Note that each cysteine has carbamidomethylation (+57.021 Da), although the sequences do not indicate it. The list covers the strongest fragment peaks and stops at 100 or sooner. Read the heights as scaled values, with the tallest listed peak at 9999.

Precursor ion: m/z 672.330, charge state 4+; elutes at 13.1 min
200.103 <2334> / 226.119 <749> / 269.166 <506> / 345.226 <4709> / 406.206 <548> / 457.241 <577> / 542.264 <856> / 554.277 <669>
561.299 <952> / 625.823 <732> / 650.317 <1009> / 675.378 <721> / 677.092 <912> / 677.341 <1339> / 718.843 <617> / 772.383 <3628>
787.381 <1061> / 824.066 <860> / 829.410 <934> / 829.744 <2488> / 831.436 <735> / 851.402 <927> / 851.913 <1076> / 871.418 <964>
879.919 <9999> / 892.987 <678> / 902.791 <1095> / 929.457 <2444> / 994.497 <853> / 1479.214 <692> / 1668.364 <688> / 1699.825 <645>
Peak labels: 345.226 = y3; 561.299 = y5; 831.436 = y8; 772.383 = y14(2+); 851.402 = y16(2+); 879.919 = y17(2+); 929.457 = y18(2+); 829.744 = y23(3+); 200.103 = b2; 457.241 = b4; 829.410 = b7; 871.418 = y17-NH3(2+); 406.206 = b7-H2O(2+)
Peptide: AQKEEDKVGGTPSREQDAAQTDGLR (probable)
Modified residues: none
Elemental formula: C108H180N36O44
Monoisotopic mass: 2685.2954 Da
Share of listed intensity explained: 66%
Cleavages seen: 9 of 24
Precursor neutral mass: 2685.291 Da
Stretches of unproven order: A1-Q2, K3-E4, E5-K7, G10-T11, P12-D17, A18-Q20, T21-D22, G23-R25

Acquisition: Derived from Homo sapiens. Sample conditions: material: saphenous vein tissue; clinical group: varicose vein; extract: 4 M guanidine hydrochloride extract. Spectra were acquired by HCD fragmentation.